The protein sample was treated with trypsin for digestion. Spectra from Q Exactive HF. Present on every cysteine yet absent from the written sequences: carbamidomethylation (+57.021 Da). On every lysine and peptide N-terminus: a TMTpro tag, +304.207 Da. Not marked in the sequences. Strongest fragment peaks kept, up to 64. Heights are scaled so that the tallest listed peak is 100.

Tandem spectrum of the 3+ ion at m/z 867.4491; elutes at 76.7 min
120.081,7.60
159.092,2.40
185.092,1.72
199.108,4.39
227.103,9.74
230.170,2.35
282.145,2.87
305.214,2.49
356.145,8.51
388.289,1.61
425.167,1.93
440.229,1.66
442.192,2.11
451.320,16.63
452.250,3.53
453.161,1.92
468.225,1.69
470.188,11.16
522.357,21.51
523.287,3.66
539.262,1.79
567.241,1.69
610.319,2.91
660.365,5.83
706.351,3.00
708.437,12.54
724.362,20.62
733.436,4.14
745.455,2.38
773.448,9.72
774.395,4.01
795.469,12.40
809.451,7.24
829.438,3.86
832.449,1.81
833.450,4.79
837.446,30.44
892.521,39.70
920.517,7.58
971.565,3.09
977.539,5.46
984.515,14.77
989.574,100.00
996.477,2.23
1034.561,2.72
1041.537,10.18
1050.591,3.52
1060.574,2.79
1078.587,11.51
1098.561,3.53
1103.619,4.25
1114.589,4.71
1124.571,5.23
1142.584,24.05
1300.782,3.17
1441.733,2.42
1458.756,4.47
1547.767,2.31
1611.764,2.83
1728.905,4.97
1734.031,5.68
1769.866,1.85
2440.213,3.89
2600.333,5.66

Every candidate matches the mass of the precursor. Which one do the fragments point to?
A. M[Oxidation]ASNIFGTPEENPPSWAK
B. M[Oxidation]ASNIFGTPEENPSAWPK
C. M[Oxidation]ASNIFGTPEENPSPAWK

M[Oxidation]ASNIFGTPEENPPSWAK, choice A. Matched b and y ions by option: 17 for A, 14 for B and 15 for C.

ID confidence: very strong
Assignments: y1 = 451.32; y2 = 522.36; y3 = 708.44; y4 = 795.47; y5 = 892.52; y6 = 989.57; y7 = 1103.62; y10 = 1458.76; b1 = 452.25; b2 = 523.29; b3 = 610.32; b4 = 724.36; b5 = 837.45; b6 = 984.52; b7 = 1041.54; b8 = 1142.58; b12 = 1611.76; y6-H2O = 971.57; y10-NH3 = 1441.73; b4-CH4SO = 660.37; b4-H2O = 706.35; b5-CH4SO = 773.45; b6-CH4SO = 920.52; b7-CH4SO = 977.54; b8-CH4SO = 1078.59; b8-H2O = 1124.57; b12-CH4SO = 1547.77; a5 = 809.45; a8 = 1114.59; precursor = 2600.33; int(PS) = 185.09; int(TP) = 199.11; int(PE) = 227.10; int(PPS) = 282.15; int(PEE) = 356.15; int(PPSW) = 468.23; int(PEEN) = 470.19; int(PPSWA) = 539.26; int(PEENP) = 567.24; immonium F = 120.08; immonium W = 159.09; whole tag = 305.21